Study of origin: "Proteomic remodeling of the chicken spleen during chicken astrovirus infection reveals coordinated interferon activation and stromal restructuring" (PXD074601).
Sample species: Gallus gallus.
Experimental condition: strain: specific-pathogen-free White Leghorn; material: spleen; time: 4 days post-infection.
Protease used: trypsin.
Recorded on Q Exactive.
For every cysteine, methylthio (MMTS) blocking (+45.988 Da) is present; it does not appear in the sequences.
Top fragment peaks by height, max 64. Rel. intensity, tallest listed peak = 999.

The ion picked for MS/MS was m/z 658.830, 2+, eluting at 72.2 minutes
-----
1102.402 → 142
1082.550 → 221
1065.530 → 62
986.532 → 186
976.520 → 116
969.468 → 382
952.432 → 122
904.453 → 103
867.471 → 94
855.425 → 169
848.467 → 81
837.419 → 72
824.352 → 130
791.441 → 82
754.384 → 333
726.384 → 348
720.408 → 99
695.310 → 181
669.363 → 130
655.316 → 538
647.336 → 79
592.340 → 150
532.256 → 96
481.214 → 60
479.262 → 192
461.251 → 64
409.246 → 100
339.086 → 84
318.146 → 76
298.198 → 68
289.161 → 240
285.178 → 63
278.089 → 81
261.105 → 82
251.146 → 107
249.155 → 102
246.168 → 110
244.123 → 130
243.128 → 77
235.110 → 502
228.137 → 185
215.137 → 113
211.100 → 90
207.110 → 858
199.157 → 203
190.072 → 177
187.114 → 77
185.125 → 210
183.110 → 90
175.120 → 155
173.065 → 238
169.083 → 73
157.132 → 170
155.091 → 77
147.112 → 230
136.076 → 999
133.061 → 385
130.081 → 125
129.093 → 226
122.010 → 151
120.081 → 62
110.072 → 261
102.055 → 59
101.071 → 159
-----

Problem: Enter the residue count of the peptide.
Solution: It contains 11 residues.

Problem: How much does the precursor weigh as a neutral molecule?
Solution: Taking the proton mass 1.00728 off the m/z and then multiplying by 2 gives 1315.645 Da.

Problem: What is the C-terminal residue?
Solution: Lysine [K].

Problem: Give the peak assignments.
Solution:
147.112  y1
409.246  y3
669.363  y5
726.384  y6
855.425  y7
969.468  y8
1082.550  y9
235.110  b2
837.419  y7-18
952.432  y8-17
1065.530  y9-17
207.110  a2
318.146  internal GPY
102.055  immonium E
136.076  immonium Y

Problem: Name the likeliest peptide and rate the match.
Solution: AYLNEGPYYVK, probability 99%

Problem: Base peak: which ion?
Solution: The signal at m/z 136.076 is annotated immonium Y: the immonium ion of tyrosine.

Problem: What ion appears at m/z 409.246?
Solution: The identity of the m/z 409.246 peak is y3: the last 3 residues (YVK), charge 1+.

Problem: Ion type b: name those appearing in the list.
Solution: b2.

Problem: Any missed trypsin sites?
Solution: Missed sites: 0.